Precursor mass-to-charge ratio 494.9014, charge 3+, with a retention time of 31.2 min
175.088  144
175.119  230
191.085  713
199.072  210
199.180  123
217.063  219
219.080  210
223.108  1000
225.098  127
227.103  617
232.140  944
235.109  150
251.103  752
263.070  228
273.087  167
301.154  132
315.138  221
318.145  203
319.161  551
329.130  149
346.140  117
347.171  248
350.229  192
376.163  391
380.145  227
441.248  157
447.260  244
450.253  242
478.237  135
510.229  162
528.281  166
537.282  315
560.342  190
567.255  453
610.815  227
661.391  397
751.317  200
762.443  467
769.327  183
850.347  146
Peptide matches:
#1 M(ox)DFSSHTTLKGDK, probability 0.99
PTMs: oxidation on M1 | Chemical formula: C62H99N17O23S | Precursor error: +0.2 ppm | Matched intensity: 30% | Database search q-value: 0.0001 | Species: Bombyx mori | Precursor neutral mass: 1481.682 Da | Residues whose order the peaks leave open: M1-D2, G11-K13
Peaks accounted for: [(199.072, "b2-CH4SO"), (263.070, "b2"), (301.154, "y3-H2O"), (319.161, "y3"), (346.140, "b3-CH4SO"), (441.248, "y8-H2O(2+)"), (447.260, "y4"), (450.253, "y8(2+)"), (528.281, "y10-H2O(2+)"), (537.282, "y10(2+)"), (560.342, "y5"), (610.815, "y11(2+)"), (661.391, "y6"), (762.443, "y7")]

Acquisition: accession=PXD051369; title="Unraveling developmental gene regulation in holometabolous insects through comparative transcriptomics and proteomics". Species: Bombyx mori. Recorded for this sample: material: whole animal; time: egg, freshly laid (white); stage: egg. Proteins were digested with trypsin. Which instrument and fragmentation? Orbitrap Exploris 480 and HCD.